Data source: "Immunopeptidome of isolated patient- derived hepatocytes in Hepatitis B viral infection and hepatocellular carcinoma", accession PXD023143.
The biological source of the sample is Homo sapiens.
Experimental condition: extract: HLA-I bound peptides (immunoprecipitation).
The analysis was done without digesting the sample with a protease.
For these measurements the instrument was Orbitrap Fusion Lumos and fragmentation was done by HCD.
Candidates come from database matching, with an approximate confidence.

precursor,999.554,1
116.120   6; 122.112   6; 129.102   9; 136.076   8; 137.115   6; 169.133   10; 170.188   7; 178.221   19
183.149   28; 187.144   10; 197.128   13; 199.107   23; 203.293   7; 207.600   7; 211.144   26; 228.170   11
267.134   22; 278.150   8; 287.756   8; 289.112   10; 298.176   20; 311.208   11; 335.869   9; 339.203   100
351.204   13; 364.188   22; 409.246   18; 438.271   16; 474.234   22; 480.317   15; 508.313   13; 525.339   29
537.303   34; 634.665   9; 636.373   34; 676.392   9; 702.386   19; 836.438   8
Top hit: VPTPIQPTF
Assignment confidence: confident
Calculated mass: 998.5437 Da
Backbone bonds with an ion: 5 of 8
Precursor neutral mass: 998.547 Da
Annotation: 169.133 a2 | 197.128 b2 | 267.134 y2 | 298.176 b3 | 339.203 PIQ internal | 364.188 y3 | 409.246 PTPI internal | 474.234 y4-H2O | 480.317 a5 | 508.313 b5 | 537.303 PTPIQ internal | 636.373 b6 | 702.386 y6